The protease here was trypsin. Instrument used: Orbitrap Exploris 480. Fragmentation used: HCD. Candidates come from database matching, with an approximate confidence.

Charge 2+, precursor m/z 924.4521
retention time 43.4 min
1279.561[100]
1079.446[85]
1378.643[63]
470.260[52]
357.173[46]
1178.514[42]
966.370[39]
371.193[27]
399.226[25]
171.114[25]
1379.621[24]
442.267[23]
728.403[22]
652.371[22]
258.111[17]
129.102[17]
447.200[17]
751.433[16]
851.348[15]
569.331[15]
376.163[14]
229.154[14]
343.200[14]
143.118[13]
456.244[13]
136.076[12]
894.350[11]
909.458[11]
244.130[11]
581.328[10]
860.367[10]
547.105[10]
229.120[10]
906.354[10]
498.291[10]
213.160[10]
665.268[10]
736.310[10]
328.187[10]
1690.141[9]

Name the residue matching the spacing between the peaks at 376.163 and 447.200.
A gap of 71.037 fits alanine (A), residue mass 71.037.

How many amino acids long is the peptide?
It has 18 residues.

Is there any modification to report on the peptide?
Nope.

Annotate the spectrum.
y12 (1279.561) | y10 (1079.446) | y13 (1378.643) | b5 (470.260) | b4 (357.173) | y11 (1178.514) | y9 (966.370) | internal AADI (371.193) | internal ADIV (399.226) | b2 (171.114) | a5 (442.267) | b7-H2O (652.371) | internal AAD (258.111) | y4 (447.200) | b8-H2O (751.433) | y8 (851.348) | b6 (569.331) | y3 (376.163) | a2 (143.118) | immonium Y (136.076) | internal DI (229.120) | internal IV (213.160) | y6 (665.268) | y7 (736.310) | internal DIV (328.187)

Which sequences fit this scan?
VAADIVTVIDDASMAGHY
Confidence: 0.99

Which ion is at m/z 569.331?
For m/z 569.331, the assignment is b6: the first 6 residues (VAADIV), charge 1+.

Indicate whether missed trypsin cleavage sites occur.
No.

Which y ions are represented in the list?
y3, y4, y6, y7, y8, y9, y10, y11, y12 and y13.